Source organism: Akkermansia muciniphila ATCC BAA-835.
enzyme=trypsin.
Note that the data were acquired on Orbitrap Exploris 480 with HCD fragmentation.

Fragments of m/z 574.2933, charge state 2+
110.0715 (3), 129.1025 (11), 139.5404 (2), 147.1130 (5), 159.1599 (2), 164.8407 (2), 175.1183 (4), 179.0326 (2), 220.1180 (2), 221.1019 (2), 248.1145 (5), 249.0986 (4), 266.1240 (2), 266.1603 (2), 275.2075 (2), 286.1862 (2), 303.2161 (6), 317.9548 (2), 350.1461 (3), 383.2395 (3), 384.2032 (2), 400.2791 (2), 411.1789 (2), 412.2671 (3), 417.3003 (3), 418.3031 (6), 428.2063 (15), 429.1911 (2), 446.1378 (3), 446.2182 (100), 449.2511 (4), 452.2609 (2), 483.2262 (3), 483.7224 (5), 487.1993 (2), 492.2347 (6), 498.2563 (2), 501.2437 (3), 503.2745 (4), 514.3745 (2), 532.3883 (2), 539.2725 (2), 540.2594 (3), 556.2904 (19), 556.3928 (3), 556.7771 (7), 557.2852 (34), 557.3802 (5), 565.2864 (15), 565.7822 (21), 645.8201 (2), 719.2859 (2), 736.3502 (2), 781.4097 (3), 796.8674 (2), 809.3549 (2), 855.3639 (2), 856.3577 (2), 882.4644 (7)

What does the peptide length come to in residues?
It has 9 residues.

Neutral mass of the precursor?
That works out to 1146.572 Da: (m/z − 1.00728) × 2.

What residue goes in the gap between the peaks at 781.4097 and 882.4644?
The step is 101.0547; threonine (T) has residue mass 101.0477 and matches it.

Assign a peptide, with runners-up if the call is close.
QHTHTMHKK (0.98)

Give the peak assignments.
H immonium 110.07 | y1-H2O 129.10 | y1 147.11 | b2-H2O 248.11 | b2-NH3 249.10 | b2 266.12 | y2 275.21 | b3-NH3 350.15 | y3 412.27 | b4-NH3 487.20 | b8-H2O^2 492.23 | b8^2 501.24 | precursor-H2O^2 565.29 | precursor-NH3^2 565.78 | b6-NH3 719.29 | y6 781.41 | b7-H2O 855.36 | b7-NH3 856.36 | y7 882.46

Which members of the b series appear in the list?
b2 and b8.

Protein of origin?
Fucosyltransferase C-terminal domain-containing protein (Amuc_0762, B2UQ63), residues 150 to 158.

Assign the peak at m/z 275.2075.
Peak at m/z 275.2075, assigned y2: the last 2 residues (KK), charge 1+.

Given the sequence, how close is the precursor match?
Error +0.3 ppm vs. calculated m/z 574.2931.